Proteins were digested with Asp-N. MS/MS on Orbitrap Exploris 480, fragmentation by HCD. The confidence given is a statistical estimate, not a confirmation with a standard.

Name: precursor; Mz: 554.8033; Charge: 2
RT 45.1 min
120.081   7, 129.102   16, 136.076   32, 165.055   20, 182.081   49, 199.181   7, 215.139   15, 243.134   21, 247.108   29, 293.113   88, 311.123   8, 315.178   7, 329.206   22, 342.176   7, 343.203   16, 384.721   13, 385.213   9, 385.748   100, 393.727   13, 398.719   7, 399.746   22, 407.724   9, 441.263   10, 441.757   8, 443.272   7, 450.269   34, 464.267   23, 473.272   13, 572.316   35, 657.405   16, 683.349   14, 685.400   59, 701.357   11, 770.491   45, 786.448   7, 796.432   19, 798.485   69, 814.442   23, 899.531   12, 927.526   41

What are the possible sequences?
{"ASRKELLEY": "very strong"}

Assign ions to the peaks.
136.076 is imm Y | 182.081 is y1 | 215.139 is int EL-CO | 243.134 is int EL | 293.113 is y2-H2O | 311.123 is y2 | 315.178 is b3 | 343.203 is b6++ | 399.746 is b7++ | 443.272 is b4 | 464.267 is b8++ | 572.316 is b5 | 657.405 is a6 | 685.400 is b6 | 770.491 is a7 | 798.485 is b7 | 899.531 is a8 | 927.526 is b8

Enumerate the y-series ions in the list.
y1 and y2.

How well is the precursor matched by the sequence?
The mass error is -0.3 ppm, as the calculated m/z is 554.8035.